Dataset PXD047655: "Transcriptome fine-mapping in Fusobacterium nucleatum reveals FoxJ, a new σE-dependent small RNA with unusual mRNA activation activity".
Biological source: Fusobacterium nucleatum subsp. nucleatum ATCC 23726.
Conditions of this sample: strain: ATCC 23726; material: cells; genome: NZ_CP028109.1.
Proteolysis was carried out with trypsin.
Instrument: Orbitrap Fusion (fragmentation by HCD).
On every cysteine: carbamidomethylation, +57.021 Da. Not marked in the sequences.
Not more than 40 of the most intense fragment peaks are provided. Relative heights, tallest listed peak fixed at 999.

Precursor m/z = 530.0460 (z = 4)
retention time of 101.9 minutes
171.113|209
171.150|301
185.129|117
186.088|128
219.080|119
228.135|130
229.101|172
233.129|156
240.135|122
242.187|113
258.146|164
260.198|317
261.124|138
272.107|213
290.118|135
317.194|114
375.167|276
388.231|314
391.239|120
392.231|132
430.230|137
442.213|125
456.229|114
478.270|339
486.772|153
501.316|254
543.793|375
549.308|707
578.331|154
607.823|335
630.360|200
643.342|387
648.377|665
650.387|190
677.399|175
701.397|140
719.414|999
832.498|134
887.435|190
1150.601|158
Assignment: KKPYNPMINAGAIAVASMIK
Confidence: 99%
Precursor mass error: +0.6 ppm
Explained intensity: 76%
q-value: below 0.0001
Source protein: Glutaminase (glsA, Q8RDV3)
Assigned peaks: int(AV) at 171.113, int(AI) at 185.129, int(NA) at 186.088, int(SM) at 219.080, int(IN) at 228.135, int(PM) at 229.101, int(PY-CO) at 233.129, int(VAS-H2O) at 240.135, y2-H2O+ at 242.187, int(VAS) at 258.146, y2+ at 260.198, int(PY) at 261.124, int(ASM-H2O) at 272.107, int(ASM) at 290.118, int(PYN) at 375.167, y3+ at 391.239, b7++ at 430.230, int(NPMI) at 456.229, y4+ at 478.270, b8++ at 486.772, b9++ at 543.793, y5+ at 549.308, b11++ at 607.823, b12++ at 643.342, y6+ at 648.377, y7-H2O+ at 701.397, y7+ at 719.414, y8+ at 832.498